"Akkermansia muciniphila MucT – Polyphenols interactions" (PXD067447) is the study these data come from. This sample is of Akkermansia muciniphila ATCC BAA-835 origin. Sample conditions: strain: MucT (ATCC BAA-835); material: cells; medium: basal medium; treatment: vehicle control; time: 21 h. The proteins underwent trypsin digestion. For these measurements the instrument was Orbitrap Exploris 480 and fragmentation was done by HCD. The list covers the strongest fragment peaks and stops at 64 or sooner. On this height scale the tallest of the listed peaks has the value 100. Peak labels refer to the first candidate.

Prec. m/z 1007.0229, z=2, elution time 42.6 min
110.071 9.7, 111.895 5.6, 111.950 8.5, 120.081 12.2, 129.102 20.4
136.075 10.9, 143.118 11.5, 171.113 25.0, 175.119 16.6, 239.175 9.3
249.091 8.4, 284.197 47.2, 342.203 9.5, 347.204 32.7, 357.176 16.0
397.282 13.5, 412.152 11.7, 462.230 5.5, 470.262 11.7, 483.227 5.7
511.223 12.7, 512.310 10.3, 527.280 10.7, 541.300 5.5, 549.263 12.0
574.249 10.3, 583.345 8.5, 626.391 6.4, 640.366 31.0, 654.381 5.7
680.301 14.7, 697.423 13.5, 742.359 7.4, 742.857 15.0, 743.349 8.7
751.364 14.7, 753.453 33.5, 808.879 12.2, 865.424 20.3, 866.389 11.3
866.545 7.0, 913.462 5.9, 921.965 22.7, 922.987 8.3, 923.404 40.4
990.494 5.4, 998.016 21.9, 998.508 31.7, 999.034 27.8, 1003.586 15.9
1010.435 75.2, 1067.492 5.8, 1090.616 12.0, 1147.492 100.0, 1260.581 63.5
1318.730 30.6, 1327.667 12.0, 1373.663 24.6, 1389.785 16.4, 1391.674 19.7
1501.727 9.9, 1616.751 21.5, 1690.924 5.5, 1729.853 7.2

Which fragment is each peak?
1147.492 = y10; 1010.435 = y9; 1260.581 = y11; 284.197 = b3; 923.404 = y8; 753.453 = b7; 347.204 = y3; 998.508 = p-NH3²⁺; 640.366 = b6; 171.113 = b2; 1373.663 = y12; 921.965 = y16²⁺; 998.016 = p-H2O²⁺; 1616.751 = y14; 865.424 = y15²⁺; 175.119 = y1; 357.176 = internal-IDQ; 1003.586 = b9; 742.857 = y13-NH3²⁺; 680.301 = y6; 751.364 = y13²⁺; 397.282 = b4; 808.879 = y14²⁺; 549.263 = y5; 1090.616 = b10; 470.262 = internal-IIDQ; 143.118 = a2; 866.389 = y7; 574.249 = y10²⁺; 512.310 = b5; 1501.727 = y13; 110.071 = imm H; 342.203 = internal-IID; 742.359 = y13-H2O²⁺; 1729.853 = y15; 866.545 = b8; 462.230 = y4

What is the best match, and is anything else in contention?
AVIIDQLLHSGWMSDATR
Confidence: 0.90

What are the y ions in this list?
y1, y3, y4, y5, y6, y7, y8, y9, y10, y11, y12, y13, y14, y15 and y16.

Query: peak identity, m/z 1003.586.
m/z 1003.586 is identified as b9, representing the first 9 residues (AVIIDQLLH), charge 1+.

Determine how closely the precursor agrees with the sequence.
With a calculated m/z of 1007.0147, the error comes to +8.1 ppm.

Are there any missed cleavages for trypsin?
No.